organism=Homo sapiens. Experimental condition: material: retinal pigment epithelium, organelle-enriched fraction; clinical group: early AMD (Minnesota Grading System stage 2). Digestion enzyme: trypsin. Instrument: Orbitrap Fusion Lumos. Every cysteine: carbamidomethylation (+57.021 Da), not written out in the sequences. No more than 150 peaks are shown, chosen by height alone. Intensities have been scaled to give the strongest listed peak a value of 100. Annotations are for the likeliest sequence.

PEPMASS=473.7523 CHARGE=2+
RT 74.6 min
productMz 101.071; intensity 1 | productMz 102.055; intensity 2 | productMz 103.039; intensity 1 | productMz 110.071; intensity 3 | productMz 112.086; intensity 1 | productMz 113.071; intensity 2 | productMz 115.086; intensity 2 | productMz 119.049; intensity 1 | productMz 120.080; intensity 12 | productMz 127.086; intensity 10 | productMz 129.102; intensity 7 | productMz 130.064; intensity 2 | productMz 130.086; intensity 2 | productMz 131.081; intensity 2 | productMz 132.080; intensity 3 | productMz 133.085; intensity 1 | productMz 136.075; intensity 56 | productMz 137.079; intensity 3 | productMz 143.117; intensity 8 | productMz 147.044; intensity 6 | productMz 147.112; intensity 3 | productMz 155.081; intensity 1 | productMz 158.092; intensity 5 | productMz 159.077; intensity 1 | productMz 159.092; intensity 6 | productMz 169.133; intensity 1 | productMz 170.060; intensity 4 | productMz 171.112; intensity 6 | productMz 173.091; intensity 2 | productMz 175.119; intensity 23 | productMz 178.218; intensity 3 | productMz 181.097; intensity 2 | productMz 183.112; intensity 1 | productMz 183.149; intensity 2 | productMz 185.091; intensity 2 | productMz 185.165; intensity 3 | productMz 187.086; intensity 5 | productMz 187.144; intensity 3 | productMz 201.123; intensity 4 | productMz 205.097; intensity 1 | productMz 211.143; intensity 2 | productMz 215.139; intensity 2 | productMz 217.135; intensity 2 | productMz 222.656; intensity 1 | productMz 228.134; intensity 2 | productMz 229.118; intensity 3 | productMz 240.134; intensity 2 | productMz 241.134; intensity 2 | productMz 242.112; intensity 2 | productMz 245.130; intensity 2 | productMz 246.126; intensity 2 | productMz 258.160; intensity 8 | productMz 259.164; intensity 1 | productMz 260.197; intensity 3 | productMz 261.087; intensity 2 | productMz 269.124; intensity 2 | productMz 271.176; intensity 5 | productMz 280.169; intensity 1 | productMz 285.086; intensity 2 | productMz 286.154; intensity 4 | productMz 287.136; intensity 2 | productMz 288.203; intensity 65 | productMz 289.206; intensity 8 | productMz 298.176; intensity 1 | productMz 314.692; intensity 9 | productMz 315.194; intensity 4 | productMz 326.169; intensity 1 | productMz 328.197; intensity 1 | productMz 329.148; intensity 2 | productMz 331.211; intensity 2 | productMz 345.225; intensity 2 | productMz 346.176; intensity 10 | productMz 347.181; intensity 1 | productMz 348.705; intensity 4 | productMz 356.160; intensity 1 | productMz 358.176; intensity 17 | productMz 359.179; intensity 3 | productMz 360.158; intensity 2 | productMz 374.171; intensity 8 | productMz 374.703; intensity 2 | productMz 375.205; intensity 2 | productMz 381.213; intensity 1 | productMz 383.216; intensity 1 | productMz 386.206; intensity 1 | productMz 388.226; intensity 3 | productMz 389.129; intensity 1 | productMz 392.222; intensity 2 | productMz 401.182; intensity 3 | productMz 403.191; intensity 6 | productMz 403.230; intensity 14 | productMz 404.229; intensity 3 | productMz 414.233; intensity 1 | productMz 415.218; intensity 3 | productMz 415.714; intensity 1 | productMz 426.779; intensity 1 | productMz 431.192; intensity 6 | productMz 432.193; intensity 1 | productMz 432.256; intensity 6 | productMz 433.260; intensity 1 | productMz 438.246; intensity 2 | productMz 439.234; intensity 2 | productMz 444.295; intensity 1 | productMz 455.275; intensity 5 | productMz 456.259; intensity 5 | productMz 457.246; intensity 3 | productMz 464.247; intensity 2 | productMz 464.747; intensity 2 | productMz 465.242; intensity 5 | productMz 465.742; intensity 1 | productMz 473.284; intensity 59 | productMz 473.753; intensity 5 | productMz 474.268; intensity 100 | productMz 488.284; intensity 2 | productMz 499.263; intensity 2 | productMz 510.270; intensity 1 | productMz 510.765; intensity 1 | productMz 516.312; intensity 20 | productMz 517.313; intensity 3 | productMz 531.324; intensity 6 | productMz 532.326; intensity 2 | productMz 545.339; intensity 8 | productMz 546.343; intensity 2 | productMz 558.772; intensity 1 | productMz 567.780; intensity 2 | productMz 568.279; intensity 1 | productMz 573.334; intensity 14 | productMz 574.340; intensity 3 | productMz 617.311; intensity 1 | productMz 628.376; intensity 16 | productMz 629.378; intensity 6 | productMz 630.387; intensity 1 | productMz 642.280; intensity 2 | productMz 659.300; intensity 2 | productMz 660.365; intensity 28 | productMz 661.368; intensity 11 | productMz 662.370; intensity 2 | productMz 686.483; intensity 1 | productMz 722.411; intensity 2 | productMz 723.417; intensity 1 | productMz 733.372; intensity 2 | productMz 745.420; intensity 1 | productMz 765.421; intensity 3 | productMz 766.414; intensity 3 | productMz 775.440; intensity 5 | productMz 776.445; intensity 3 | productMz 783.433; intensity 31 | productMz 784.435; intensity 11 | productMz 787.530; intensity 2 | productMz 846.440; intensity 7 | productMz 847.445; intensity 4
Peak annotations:
175.119	y1
288.203	y2
403.230	y3
516.312	y4
573.334	y5
783.433	y7
392.222	y7(2+)
261.087	b2
374.171	b3
431.192	b4
659.300	b6
158.092	y1-NH3
271.176	y2-NH3
386.206	y3-NH3
765.421	y7-H2O
766.414	y7-NH3
383.216	y7-H2O(2+)
356.160	b3-H2O
642.280	b6-NH3
346.176	a3
464.747	p-H2O(2+)
465.242	p-NH3(2+)
473.753	p(2+)
143.117	int. LG-CO
171.112	int. LG
201.123	int. LD-CO
229.118	int. LD
381.213	int. N(-17.03)LGL
112.086	immonium R-NH3
136.075	immonium Y
137.079	immonium Y iso1
289.206	y2 iso1
347.181	a3 iso1
404.229	y3 iso1
432.193	b4 iso1
465.742	p-NH3(2+) iso1
517.313	y4 iso1
574.340	y5 iso1
784.435	y7 iso1
Peptide matches: {"YN(-17.03)LGLDLR": 0.75, "something unlisted": 0.25}